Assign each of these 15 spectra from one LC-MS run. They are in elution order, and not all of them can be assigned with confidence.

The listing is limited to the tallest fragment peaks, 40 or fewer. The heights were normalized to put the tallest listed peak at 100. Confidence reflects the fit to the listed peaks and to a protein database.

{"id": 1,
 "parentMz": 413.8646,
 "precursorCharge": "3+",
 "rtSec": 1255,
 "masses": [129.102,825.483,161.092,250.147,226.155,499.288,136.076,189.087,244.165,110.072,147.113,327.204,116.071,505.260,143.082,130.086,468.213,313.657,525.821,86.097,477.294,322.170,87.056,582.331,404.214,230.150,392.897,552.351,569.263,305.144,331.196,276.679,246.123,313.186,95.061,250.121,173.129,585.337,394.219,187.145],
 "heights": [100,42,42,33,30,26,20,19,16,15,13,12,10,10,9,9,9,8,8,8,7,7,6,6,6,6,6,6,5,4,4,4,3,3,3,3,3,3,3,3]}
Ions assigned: 147.113 [y_1 +K] | 468.213 [y_4 +SSM[Oxidation]] | 569.263 [y_5 +T] | 394.219 [b_3 +KQH] | 129.102 [y_1-H2O] | 130.086 [y_1-NH3] | 230.150 [y_2-CH4SO] | 404.214 [y_4-CH4SO] | 505.260 [y_5-CH4SO] | 246.123 [b_4-NH3²⁺] | 87.056 [imm N] | 110.072 [imm H] | 136.076 [imm Y]
Candidate sequences:
- KQHNYTSSM[Oxidation]K [fairly confident, 90%]
Error: +0.5 ppm
Explained intensity: 39%
Protein match: Protein smoothened (smo, P91682)
Residues: 773-782
Observed mass: 1238.572 Da
Stretches of unproven order: K1-H3, N4-Y5, S7-M9

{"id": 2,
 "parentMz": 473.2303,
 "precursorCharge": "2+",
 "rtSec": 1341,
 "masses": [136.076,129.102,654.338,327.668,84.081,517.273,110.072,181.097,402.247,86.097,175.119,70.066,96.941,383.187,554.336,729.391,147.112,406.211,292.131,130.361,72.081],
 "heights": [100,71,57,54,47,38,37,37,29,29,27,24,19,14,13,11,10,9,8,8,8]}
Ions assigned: 175.119 [y_1 +R] | 402.247 [y_3 +IN] | 517.273 [y_4 +D] | 654.338 [y_5 +H] | 327.668 [y_5²⁺] | 292.131 [b_2 +YQ] | 383.187 [y_6-NH3²⁺] | 86.097 [imm L/I] | 110.072 [imm H] | 136.076 [imm Y]
Candidate sequences:
- YQHDINR [fairly confident, 95%]
Error: -0.4 ppm
Explained intensity: 60%
Observed mass: 944.446 Da
Stretches of unproven order: Y1-Q2, I5-N6

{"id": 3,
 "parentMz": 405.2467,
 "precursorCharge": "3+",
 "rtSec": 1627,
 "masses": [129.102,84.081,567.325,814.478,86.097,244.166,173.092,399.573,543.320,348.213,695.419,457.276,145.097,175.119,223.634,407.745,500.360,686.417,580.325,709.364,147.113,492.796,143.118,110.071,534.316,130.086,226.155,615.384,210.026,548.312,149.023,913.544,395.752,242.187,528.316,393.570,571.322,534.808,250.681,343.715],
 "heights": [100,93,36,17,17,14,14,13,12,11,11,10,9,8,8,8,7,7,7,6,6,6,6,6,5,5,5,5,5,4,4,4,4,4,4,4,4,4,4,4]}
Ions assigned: 147.113 [y_1 +K] | 244.166 [y_2 +P] | 500.360 [y_4 +KK] | 250.681 [y_4²⁺] | 615.384 [y_5 +D] | 686.417 [y_6 +A] | 343.715 [y_6²⁺] | 814.478 [y_8 +GA] | 407.745 [y_8²⁺] | 913.544 [y_9 +V] | 492.796 [y_10²⁺ +A] | 543.320 [y_11²⁺ +T] | 457.276 [b_5] | 528.316 [b_6 +A] | 534.316 [b_11²⁺] | 129.102 [y_1-H2O] | 130.086 [y_1-NH3] | 226.155 [y_2-H2O] | 534.808 [y_11-NH3²⁺] | 399.573 [prec-NH3³⁺] | 84.081 [imm K-NH3]
Candidate sequences:
- KTAVGAADKKPK [confident, 99%]
Error: -0.6 ppm
Explained intensity: 66%
Observed mass: 1212.718 Da
Stretches of unproven order: none

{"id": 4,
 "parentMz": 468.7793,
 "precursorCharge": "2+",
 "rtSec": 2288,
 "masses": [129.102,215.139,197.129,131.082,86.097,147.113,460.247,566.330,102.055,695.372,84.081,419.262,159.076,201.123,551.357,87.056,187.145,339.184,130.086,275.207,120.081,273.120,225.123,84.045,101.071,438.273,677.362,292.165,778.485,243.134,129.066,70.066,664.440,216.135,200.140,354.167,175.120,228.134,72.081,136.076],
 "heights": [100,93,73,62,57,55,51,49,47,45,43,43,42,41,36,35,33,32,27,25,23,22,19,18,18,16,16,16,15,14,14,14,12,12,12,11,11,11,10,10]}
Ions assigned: 147.113 [y_1 +K] | 275.207 [y_2 +K] | 438.273 [y_3 +Y] | 551.357 [y_4 +L] | 664.440 [y_5 +I] | 778.485 [y_6 +N] | 159.076 [b_2 +SA] | 273.120 [b_3 +N] | 129.102 [y_1-H2O] | 130.086 [y_1-NH3] | 131.082 [a_2] | 84.081 [imm K-NH3] | 86.097 [imm L/I] | 87.056 [imm N] | 136.076 [imm Y]
Candidate sequences:
- SANILYKK [confident, 99%]
Error: +0.0 ppm
Explained intensity: 43%
Protein match: RE03785p (Ugt37D1, Q8SZD9)
Residues: 356-363
Observed mass: 935.544 Da
Stretches of unproven order: S1-A2

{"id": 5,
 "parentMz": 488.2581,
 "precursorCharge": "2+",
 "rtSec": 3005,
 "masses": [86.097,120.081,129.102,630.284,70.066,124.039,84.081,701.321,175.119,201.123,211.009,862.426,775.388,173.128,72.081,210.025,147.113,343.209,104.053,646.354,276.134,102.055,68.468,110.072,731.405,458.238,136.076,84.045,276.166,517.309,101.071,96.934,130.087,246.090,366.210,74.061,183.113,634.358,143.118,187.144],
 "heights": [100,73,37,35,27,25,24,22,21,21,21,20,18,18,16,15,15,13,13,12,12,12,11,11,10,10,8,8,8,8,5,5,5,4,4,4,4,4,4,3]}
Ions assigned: 175.119 [y_1 +R] | 276.166 [y_2 +T] | 517.309 [y_4 +QI] | 646.354 [y_5 +E] | 775.388 [y_6 +E] | 862.426 [y_7 +S] | 201.123 [b_2 +LS] | 183.113 [b_2-H2O] | 173.128 [a_2] | 74.061 [imm T] | 84.045 [imm E-H2O] | 86.097 [imm L/I] | 101.071 [imm Q] | 102.055 [imm E]
Candidate sequences:
- LSEEQITR [confident, 99%]
Error: -1.7 ppm
Explained intensity: 38%
Observed mass: 974.502 Da
Stretches of unproven order: Q5-I6

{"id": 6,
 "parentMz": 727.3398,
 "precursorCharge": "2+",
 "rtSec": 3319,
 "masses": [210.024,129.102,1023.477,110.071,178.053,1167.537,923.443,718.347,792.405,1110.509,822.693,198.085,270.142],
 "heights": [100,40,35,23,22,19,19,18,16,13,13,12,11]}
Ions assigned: 792.405 [y_8] | 1023.477 [y_11 +GSS] | 1110.509 [y_12 +S] | 1167.537 [y_13 +G] | 198.085 [b_3-H2O] | 718.347 [prec-H2O²⁺]
Candidate sequences:
- AGSAGSGSSSAAGIMSR [fairly confident, 90%]
Error: +1.6 ppm
Explained intensity: 33%
Protein match: Ensconsin, isoform F (ens, A8JNK1)
Residues: 436-452
Observed mass: 1452.665 Da
Stretches of unproven order: A1-A4, G7-S9, S10-R17

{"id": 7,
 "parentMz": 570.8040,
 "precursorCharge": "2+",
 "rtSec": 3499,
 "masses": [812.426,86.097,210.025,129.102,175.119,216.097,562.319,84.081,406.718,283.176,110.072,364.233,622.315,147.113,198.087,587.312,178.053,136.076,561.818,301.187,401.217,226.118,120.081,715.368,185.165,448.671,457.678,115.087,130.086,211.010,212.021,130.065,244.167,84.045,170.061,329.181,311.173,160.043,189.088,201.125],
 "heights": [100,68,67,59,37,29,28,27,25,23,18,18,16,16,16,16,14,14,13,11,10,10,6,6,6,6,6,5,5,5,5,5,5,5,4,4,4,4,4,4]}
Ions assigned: 175.119 [y_1 +R] | 401.217 [y_3 +PE] | 587.312 [y_5 +SV] | 715.368 [y_6 +Q] | 812.426 [y_7 +P] | 406.718 [y_7²⁺] | 216.097 [b_3 +GGT] | 329.181 [b_4 +L] | 198.087 [b_3-H2O] | 311.173 [b_4-H2O] | 301.187 [a_4] | 226.118 [int. PQ] | 84.045 [imm E-H2O] | 86.097 [imm L/I]
Candidate sequences:
- GGTLPQSVPER [confident, 99%]
Error: -0.0 ppm
Explained intensity: 47%
Observed mass: 1139.593 Da
Stretches of unproven order: G1-T3, S7-V8, P9-E10

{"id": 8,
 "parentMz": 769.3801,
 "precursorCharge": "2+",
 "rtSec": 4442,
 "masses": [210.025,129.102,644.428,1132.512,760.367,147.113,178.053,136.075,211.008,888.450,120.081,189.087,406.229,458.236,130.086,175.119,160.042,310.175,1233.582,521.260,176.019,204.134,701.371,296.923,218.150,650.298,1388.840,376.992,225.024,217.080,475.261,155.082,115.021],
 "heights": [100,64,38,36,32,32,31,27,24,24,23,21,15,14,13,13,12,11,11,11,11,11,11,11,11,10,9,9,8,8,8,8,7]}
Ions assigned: 147.113 [y_1 +K] | 204.134 [y_2 +G] | 406.229 [y_4 +TT] | 521.260 [y_5 +D] | 650.298 [y_6 +E] | 888.450 [b_8] | 1132.512 [b_10 +ED] | 1233.582 [b_11 +T] | 129.102 [y_1-H2O] | 130.086 [y_1-NH3] | 760.367 [prec-H2O²⁺] | 120.081 [imm F]
Candidate sequences:
- RIGVFAEDEDTTGK [fairly confident, 90%]
Error: +2.4 ppm
Explained intensity: 42%
Protein match: Calcium-transporting ATPase sarcoplasmic/endoplasmic reticulum type (SERCA, P22700)
Residues: 638-651
Observed mass: 1536.746 Da
Stretches of unproven order: R1-D8

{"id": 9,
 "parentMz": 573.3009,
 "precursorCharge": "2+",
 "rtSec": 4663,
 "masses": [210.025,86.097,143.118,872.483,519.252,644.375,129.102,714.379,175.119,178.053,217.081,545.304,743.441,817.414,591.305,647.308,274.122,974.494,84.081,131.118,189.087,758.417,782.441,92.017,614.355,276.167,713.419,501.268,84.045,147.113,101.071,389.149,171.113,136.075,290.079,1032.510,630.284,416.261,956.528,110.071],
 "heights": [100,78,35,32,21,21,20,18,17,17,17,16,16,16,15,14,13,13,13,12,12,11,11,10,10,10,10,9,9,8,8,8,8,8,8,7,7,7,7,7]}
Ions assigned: 175.119 [y_1 +R] | 545.304 [y_5] | 644.375 [y_6 +V] | 743.441 [y_7 +V] | 872.483 [y_8 +E] | 1032.510 [y_9 +C[Carbamidomethyl]] | 274.122 [b_2 +IC[Carbamidomethyl]] | 389.149 [int. C[Carbamidomethyl]EV] | 84.045 [imm E-H2O] | 86.097 [imm L/I]
Candidate sequences:
- IC[Carbamidomethyl]EVVAEVAR [confident, 98%]
Error: -3.3 ppm
Explained intensity: 32%
Protein match: FI07923p (Karybeta3, Q9VN44)
Residues: 106-115
Observed mass: 1144.587 Da
Stretches of unproven order: A6-A9

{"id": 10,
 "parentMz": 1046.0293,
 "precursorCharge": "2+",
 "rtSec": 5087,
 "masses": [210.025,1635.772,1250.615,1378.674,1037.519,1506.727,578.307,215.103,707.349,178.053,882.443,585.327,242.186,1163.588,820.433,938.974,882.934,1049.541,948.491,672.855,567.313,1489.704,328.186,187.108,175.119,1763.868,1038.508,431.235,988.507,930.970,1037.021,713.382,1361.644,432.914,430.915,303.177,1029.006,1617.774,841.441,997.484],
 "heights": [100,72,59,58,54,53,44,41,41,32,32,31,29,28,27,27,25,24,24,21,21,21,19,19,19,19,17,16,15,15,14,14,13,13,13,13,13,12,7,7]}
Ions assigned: 175.119 [y_1 +R] | 303.177 [y_2 +Q] | 431.235 [y_3 +Q] | 578.307 [y_4 +F] | 707.349 [y_5 +E] | 820.433 [y_6 +L] | 948.491 [y_7 +Q] | 1049.541 [y_8 +T] | 1163.588 [y_9 +N] | 1250.615 [y_10 +S] | 1378.674 [y_11 +Q] | 1506.727 [y_12 +Q] | 1635.772 [y_13 +E] | 1763.868 [y_14 +K] | 882.443 [y_14²⁺] | 938.974 [y_15²⁺ +L] | 988.507 [y_16²⁺ +V] | 215.103 [b_2 +DV] | 328.186 [b_3 +L] | 585.327 [b_5 +KE] | 713.382 [b_6 +Q] | 841.441 [b_7 +Q] | 1361.644 [y_11-NH3] | 1489.704 [y_12-NH3] | 1617.774 [y_13-H2O] | 567.313 [b_5-H2O] | 187.108 [a_2] | 1037.021 [prec-H2O²⁺] | 1037.519 [prec-NH3²⁺] | 242.186 [int. LK]
Candidate sequences:
- DVLKEQQSNTQLEFQQR [confident, 99%]
Error: +2.3 ppm
Explained intensity: 77%
Observed mass: 2090.044 Da
Stretches of unproven order: none

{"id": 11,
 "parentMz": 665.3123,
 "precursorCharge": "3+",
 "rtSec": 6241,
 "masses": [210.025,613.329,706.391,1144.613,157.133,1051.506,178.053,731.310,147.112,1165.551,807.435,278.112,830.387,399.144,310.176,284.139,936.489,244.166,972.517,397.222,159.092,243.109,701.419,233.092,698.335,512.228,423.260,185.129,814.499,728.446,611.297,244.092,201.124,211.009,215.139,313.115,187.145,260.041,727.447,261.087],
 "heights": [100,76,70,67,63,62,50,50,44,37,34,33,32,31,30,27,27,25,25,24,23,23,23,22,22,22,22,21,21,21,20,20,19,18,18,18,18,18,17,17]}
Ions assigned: 731.310 [y_6] | 830.387 [y_7 +V] | 698.335 [y_12²⁺] | 243.109 [b_3 +GGQ]
Candidate sequences:
- GGQQMPHDLSLVTC[Carbamidomethyl]HISN [tentative, 60%]
Observed mass: 1992.915 Da

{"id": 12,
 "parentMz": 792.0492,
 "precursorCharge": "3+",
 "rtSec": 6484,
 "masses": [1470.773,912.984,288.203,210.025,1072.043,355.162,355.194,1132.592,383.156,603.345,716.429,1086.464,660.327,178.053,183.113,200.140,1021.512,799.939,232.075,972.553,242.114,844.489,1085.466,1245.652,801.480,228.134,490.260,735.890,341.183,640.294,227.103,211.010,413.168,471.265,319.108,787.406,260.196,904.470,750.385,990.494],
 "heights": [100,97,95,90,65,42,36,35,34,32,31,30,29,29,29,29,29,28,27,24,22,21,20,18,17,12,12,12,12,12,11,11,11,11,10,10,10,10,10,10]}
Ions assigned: 288.203 [y_2 +IR] | 490.260 [y_4 +SD] | 603.345 [y_5 +I] | 716.429 [y_6 +L] | 844.489 [y_7 +Q] | 972.553 [y_8 +Q] | 1245.652 [y_10 +LC[Carbamidomethyl]] | 1470.773 [y_12 +PQ] | 735.890 [y_12²⁺] | 799.939 [y_13²⁺ +K] | 912.984 [y_15²⁺ +PE] | 1021.512 [y_17²⁺ +GC[Carbamidomethyl]] | 1072.043 [y_18²⁺ +T] | 232.075 [b_2 +AC[Carbamidomethyl]] | 904.470 [y_15-NH3²⁺] | 227.103 [int. PE] | 319.108 [int. C[Carbamidomethyl]TG]
Candidate sequences:
- AC[Carbamidomethyl]TGC[Carbamidomethyl]PEKPQLC[Carbamidomethyl]QQLISDIR [confident, 99%]
Error: +0.8 ppm
Explained intensity: 53%
Protein match: Salivary glue protein Sgs-7 (Sgs7, P02841)
Residues: 37-56
Observed mass: 2373.126 Da
Stretches of unproven order: A1-C2, G4-C5, P6-E7, P9-Q10, L11-C12, S17-D18, I19-R20

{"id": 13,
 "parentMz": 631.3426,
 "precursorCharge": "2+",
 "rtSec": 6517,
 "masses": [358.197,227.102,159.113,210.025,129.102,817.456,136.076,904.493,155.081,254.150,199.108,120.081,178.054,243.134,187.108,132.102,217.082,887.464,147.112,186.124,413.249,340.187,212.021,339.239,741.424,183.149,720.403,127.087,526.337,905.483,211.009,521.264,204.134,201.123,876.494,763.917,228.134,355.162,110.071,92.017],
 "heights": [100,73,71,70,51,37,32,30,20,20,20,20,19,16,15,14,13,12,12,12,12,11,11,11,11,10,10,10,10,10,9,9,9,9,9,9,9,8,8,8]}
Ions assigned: 132.102 [y_1 +I] | 358.197 [y_3 +PE] | 521.264 [y_4 +Y] | 186.124 [b_2 +GK] | 413.249 [b_4 +NL] | 526.337 [b_5 +I] | 741.424 [b_8 +GSA] | 904.493 [b_9 +Y] | 243.134 [y_2-H2O] | 340.187 [y_3-H2O] | 887.464 [b_9-NH3] | 876.494 [a_9] | 136.076 [imm Y]
Candidate sequences:
- GKNLIGSAYPEI [confident, 99%]
Error: -0.6 ppm
Explained intensity: 33%
Protein match: Endoribonuclease Arlr (Arlr, Q9VZ49)
Residues: 581-592
Observed mass: 1260.671 Da
Stretches of unproven order: G1-K2, N3-L4, G6-A8, P10-E11

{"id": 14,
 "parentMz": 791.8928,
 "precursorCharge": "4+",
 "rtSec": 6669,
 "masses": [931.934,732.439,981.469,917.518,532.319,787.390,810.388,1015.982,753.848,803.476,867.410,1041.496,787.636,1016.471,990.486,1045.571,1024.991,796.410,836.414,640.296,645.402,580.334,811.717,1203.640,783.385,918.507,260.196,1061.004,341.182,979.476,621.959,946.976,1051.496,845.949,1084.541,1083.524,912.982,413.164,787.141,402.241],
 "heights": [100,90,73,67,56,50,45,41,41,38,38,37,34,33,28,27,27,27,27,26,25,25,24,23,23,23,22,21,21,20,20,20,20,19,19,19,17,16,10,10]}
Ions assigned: 532.319 [y_5] | 645.402 [y_6 +I] | 732.439 [y_7 +S] | 803.476 [y_8 +A] | 402.241 [y_8²⁺] | 917.518 [y_9 +N] | 1045.571 [y_10 +Q] | 1203.640 [y_12 +SA] | 1041.496 [b_9] | 753.848 [b_13²⁺] | 810.388 [b_14²⁺ +L] | 867.410 [b_15²⁺ +N] | 931.934 [b_16²⁺ +E] | 981.469 [b_17²⁺ +V] | 1024.991 [b_18²⁺ +S] | 811.717 [b_22³⁺] | 1015.982 [b_18-H2O²⁺] | 1016.471 [b_18-NH3²⁺] | 1051.496 [b_19-H2O²⁺] | 787.390 [prec-H2O⁴⁺] | 787.636 [prec-NH3⁴⁺]
Candidate sequences:
- RQAEQELADAHEQLNEVSAQNASISAAKR [fairly confident, 90%]
Error: -5.9 ppm
Explained intensity: 69%
Observed mass: 3163.542 Da
Stretches of unproven order: R1-D9, A10-Q13, S25-R29

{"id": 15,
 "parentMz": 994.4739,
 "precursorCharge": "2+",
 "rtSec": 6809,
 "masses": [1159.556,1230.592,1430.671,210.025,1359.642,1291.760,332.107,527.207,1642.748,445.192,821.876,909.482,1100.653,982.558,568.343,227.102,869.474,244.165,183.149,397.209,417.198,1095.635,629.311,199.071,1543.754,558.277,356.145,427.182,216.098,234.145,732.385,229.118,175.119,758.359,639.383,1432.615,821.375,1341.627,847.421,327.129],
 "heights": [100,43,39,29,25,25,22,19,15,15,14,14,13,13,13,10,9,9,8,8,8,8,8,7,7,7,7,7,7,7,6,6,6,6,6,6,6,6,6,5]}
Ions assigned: 175.119 [y_1 +R] | 732.385 [y_6] | 847.421 [y_7 +D] | 1159.556 [y_10 +PSQ] | 1230.592 [y_11 +A] | 1359.642 [y_12 +E] | 1430.671 [y_13 +A] | 1543.754 [y_14 +L] | 332.107 [b_3 +TDD] | 445.192 [b_4 +L] | 558.277 [b_5 +L] | 629.311 [b_6 +A] | 758.359 [b_7 +E] | 1341.627 [y_12-H2O] | 199.071 [b_2-H2O] | 427.182 [b_4-H2O] | 417.198 [a_4] | 216.098 [int. SQ] | 229.118 [int. DL]
Candidate sequences:
- TDDLLAEAPSQDVIESER [confident, 99%]
Error: -2.5 ppm
Explained intensity: 57%
Protein match: Ribosome biogenesis protein BOP1 homolog (CG5033, Q7K0Y1)
Residues: 529-546
Observed mass: 1986.933 Da
Stretches of unproven order: T1-D3, P9-Q11, V13-E17

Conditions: Species sampled: Drosophila melanogaster. Recorded for this sample: material: whole larvae lysate; extract: anti-Myc immunoprecipitation. Proteins were cut into peptides with trypsin. Data were collected on Q Exactive.